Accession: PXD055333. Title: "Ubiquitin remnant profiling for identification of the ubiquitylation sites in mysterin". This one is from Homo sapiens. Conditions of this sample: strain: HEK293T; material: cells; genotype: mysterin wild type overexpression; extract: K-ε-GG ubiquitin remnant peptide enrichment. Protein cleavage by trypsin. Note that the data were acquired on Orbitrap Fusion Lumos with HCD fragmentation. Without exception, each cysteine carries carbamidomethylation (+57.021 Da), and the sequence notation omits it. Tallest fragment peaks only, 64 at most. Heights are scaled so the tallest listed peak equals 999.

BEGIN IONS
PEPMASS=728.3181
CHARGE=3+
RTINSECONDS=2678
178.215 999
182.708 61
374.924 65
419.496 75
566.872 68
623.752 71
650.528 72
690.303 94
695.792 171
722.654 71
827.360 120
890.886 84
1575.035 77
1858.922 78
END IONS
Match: K[GG]CQYVGNCSFAHSPEER
Confidence: tentative
Not ruled out: nothing close
Peak annotations:
695.792	y12^2
890.886	y15^2
827.360	b13^2
722.654	precursor-NH3^3